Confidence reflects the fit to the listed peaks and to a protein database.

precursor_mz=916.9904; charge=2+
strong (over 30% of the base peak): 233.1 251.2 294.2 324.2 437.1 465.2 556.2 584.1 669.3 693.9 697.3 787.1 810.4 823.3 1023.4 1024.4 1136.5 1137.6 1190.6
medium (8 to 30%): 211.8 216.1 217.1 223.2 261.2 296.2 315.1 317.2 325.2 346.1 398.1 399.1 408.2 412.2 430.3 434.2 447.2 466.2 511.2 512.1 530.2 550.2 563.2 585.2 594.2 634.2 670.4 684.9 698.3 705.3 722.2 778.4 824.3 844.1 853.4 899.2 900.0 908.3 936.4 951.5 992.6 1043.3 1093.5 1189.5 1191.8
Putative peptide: FLWHLLSLTQEGNFK [99%]
Error: +2.3 ppm | Protein: ATP-dependent protease PrkA (prkA, P39134) | Position in protein: 263-277 | Species: Bacillus subtilis | Precursor neutral mass: 1831.966 Da
Matched peaks:
a2	233.1
b2	261.2
y2	294.2
y3	408.2
y7^2	412.2
b3	447.2
y4	465.2
y4 13C	466.2
a4 or b9^2	556.2
b4	584.1
b4 13C	585.2
y5	594.2
a5	669.3
b11^2 or y12-H2O^2	684.9
y12^2	693.9
b5	697.3
b5 13C	698.3
y6-NH3	705.3
y6	722.2
y13^2	787.1
b6	810.4
y7	823.3
y7 13C	824.3
y8	936.4
y9	1023.4
y9 13C	1024.4
b9-H2O	1093.5
y10	1136.5
y10 13C	1137.6

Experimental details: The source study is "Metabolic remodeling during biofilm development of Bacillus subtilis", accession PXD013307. Organism(s): Bacillus subtilis subsp. subtilis NCIB 3610 = ATCC 6051 = DSM 10. The sample: strain: NCIB 3610; material: pellicle biofilm cells; time: 32 h. Proteins were proteolysed with trypsin. The method of fragmentation was HCD. Expect fragment mass errors of up to 0.5 m/z.